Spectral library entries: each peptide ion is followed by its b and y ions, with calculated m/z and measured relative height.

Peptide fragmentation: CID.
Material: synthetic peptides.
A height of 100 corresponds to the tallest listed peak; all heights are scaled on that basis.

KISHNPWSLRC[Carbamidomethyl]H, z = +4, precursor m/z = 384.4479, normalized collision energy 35
156.077 5 y1
156.097 5 b4^3+
158.074 1 y3^3+
165.113 1 b3^2+
194.112 1 b5^3+
226.462 1 b6^3+
233.642 7 b4^2+
236.608 1 y3^2+
242.186 1 b2
290.664 33 b5^2+
293.150 1 y4^2+
316.107 1 y2
317.500 1 b8^3+
319.157 55 y7^3+
329.218 1 b3
336.666 9 y5^2+
339.190 2 b6^2+
355.194 2 b9^3+
357.171 28 y8^3+
402.858 9 y9^3+
407.228 1 b10^3+
429.706 14 y6^2+
431.868 32 y10^3+
432.230 32 b7^2+
460.572 6 b11^3+
466.277 18 b4
469.563 77 y11^3+
472.209 2 y3
475.746 1 b8^2+
478.232 100 y7^2+
532.288 1 b9^2+
535.253 31 y8^2+
580.320 2 b5
585.293 1 y4
603.783 2 y9^2+
610.338 1 b10^2+
647.299 3 y10^2+
672.325 8 y5
677.373 1 b6
690.354 1 b11^2+
858.404 1 y6
955.457 1 y7

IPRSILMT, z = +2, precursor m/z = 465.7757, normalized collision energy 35
211.144 2 b2
251.106 38 y2
284.184 1 b5^2+
340.726 6 b6^2+
364.190 5 y3
367.245 5 b3
406.247 100 b7^2+
409.234 17 y7^2+
454.277 9 b4
477.274 1 y4
564.306 1 y5
567.361 23 b5
680.445 96 b6
720.407 4 y6
811.486 92 b7
817.460 10 y7

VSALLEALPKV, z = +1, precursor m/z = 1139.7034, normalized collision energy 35
343.234 15 y3
371.229 2 b4
456.318 26 y4
484.313 10 b5
527.355 31 y5
613.356 12 b6
656.398 30 y6
684.393 100 b7
769.482 26 y7
797.477 88 b8
882.566 7 y8
894.529 3 b9
953.603 12 y9
1022.624 7 b10
1040.635 21 y10

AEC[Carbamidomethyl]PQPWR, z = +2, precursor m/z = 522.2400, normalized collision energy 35
175.119 3 y1
201.087 6 b2
293.658 1 y4^2+
342.185 1 y5^2+
361.118 44 b3
361.198 44 y2
422.200 100 y6^2+
458.170 31 b4
458.251 31 y3
486.721 2 y7^2+
586.229 18 b5
586.310 18 y4
683.282 87 b6
683.362 87 y5
843.393 18 y6
869.361 5 b7
972.436 1 y7

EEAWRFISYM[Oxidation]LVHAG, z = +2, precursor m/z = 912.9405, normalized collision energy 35
284.135 13 y3
330.130 1 b3
383.204 3 y4
447.213 1 y8^2+
496.288 3 y5
516.209 1 b4
577.289 1 y10^2+
591.783 1 b9^2+
643.323 6 y6
655.340 1 y11^2+
665.300 8 b10^2+
672.310 4 b5
721.842 4 b11^2+
748.379 7 y12^2+
771.376 4 b12^2+
783.898 10 y13^2+
806.387 4 y7
819.378 5 b6
839.906 100 b13^2+
848.419 9 y14^2+
875.424 80 b14^2+
893.419 10 y8
932.462 17 b7
1006.503 2 y9
1019.495 4 b8
1153.571 3 y10
1182.558 9 b9
1309.672 1 y11
1329.593 7 b10
1442.677 8 b11
1541.746 44 b12
1566.789 1 y13
1678.805 1 b13

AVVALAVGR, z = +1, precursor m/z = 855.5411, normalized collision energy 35
270.181 10 b3
331.209 6 y3
341.218 33 b4
402.246 12 y4
454.302 41 b5
515.330 10 y5
525.340 100 b6
586.367 11 y6
624.408 22 b7
681.429 6 b8
685.436 9 y7
784.504 4 y8